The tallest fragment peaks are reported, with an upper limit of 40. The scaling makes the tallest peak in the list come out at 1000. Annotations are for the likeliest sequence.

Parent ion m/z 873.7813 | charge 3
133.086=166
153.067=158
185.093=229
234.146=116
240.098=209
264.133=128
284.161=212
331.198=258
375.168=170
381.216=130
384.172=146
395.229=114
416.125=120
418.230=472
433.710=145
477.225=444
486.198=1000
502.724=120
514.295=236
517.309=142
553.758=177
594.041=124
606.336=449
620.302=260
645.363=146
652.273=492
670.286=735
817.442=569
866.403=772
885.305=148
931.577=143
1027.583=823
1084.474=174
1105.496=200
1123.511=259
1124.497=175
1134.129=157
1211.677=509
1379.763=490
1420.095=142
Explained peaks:
234.15,y2 +SK
331.20,y3 +P
418.23,y4 +S
817.44,y9
1027.58,y11 +PL
514.30,y11^2
1211.68,y13 +PS
606.34,y13^2
1379.76,y15 +PA
185.09,b2 +PS
486.20,b4 +WD
670.29,b6 +PS
866.40,b8 +PV
652.27,b6-H2O
1123.51,b11-H2O
284.16,internal-SPV
381.22,internal-PSPV
395.23,internal-PSPL
Interpretation: PSWDPSPVSSTVPAPSPLSAAAVSPSK
Est. probability: 0.90
Modifications: none | Calculated monoisotopic mass: 2618.3228 Da | Error: -0.3 ppm | Explained intensity: 67% | Source protein: Reticulon-4 (RTN4, Q9NQC3) | Observed mass: 2618.322 Da

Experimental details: The biological source of the sample is Homo sapiens. The spectra were recorded with HCD fragmentation.